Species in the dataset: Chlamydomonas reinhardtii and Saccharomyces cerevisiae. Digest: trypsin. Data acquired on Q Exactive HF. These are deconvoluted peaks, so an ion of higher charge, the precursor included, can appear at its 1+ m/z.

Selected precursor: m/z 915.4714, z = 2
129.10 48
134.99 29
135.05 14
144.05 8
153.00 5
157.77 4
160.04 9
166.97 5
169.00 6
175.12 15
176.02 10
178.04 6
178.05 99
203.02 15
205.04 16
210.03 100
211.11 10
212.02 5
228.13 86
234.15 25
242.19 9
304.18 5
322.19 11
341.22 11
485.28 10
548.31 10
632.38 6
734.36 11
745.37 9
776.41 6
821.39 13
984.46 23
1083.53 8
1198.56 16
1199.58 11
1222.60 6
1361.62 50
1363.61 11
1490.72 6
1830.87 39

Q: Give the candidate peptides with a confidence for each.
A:
1. LNIKYDVYSGESQVSK [99%]

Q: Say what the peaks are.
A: 234.15: y2 | 548.31: y5 | 734.36: y7 | 821.39: y8 | 984.46: y9 | 1083.53: y10 | 1198.56: y11 | 1361.62: y12 | 745.37: y13(2+) | 228.13: b2 | 341.22: b3 | 632.38: b5 | 129.10: y1-H2O | 211.11: b2-NH3

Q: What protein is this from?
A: Arginine--tRNA ligase, cytoplasmic (YDR341C, Q05506, Saccharomyces cerevisiae), residues 284 to 299.

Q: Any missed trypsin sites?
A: 1, namely after K4.

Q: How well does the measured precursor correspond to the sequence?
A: Expected m/z 915.4676; deviation +4.1 ppm.

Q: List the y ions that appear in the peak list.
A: y2, y5, y7, y8, y9, y10, y11, y12 and y13.